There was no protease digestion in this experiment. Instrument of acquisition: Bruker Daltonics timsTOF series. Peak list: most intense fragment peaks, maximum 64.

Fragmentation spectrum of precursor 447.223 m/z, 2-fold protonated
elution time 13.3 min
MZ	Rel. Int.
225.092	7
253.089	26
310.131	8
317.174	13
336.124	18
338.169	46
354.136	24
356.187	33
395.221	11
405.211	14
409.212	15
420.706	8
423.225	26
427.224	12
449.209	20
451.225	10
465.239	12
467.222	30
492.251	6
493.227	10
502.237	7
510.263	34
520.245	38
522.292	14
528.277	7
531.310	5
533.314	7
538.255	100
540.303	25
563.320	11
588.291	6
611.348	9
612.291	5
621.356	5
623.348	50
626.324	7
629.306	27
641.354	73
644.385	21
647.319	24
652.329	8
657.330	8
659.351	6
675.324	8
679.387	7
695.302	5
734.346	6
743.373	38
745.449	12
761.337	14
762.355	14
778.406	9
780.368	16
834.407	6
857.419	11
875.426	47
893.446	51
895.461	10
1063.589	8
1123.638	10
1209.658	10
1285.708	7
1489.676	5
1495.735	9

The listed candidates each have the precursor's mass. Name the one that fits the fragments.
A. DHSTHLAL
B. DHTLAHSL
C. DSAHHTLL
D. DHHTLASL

B; DHTLAHSL. Totals of matched b and y ions: 4 for A, 12 for B, 2 for C and 6 for D.

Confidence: 99%
Ions assigned:
| m/z | ion |
|---|---|
| 538.255 | b5 |
| 641.354 | y6 |
| 893.446 | p |
| 623.348 | y6-H2O |
| 338.169 | b6++ |
| 520.245 | b5-H2O |
| 510.263 | a5 |
| 356.187 | y3 |
| 467.222 | b4 |
| 253.089 | b2 |
| 423.225 | int(HTLA) |
| 540.303 | y5 |
| 354.136 | b3 |
| 647.319 | a6 |
| 449.209 | b4-H2O |
| 336.124 | b3-H2O |
| 409.212 | y4-H2O |
| 522.292 | y5-H2O |
| 762.355 | b7 |
| 427.224 | y4 |
| 778.406 | y7 |
| 675.324 | b6 |
| 225.092 | a2 |
| 734.346 | a7 |